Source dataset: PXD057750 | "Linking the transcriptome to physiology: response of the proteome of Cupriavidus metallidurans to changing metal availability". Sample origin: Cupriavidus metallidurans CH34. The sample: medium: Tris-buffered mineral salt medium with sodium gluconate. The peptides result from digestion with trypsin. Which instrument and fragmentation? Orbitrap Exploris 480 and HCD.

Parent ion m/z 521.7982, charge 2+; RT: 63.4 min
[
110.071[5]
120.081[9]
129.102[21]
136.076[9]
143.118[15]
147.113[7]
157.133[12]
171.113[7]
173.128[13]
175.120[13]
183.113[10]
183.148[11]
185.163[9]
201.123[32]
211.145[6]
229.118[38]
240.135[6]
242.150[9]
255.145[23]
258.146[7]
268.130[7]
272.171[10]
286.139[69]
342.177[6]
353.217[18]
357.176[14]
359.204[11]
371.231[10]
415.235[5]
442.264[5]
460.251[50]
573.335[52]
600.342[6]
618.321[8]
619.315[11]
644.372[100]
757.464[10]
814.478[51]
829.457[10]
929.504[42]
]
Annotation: {"y1 +R": 175.120, "y2 +P": 272.171, "y3 +S": 359.204, "y4 +T": 460.251, "y5 +I": 573.335, "y6 +A": 644.372, "y8 +GL": 814.478, "y9 +D": 929.504, "b2 +LD": 229.118, "b3 +G": 286.139, "y2-17": 255.145, "y3-17": 342.177, "b3-18": 268.130, "a2": 201.123, "a3": 258.146, "int. GL-28": 143.118, "int. GL": 171.113, "int. GLA": 242.150, "int. DGLA": 357.176}
Putative peptide: LDGLAITSPR
How sure: confident
Alternative assignments: none
PTMs: none
Chemical formula: C45H79N13O15
Monoisotopic mass: 1041.5819 Da
Precursor error: -0.0 ppm
From protein: Extra-cytoplasmic solute receptor protein (bug, Q1LFI6)
Residues: 212-221
Organism: Cupriavidus metallidurans
Observed mass: 1041.582 Da
Order not shown by the fragments: none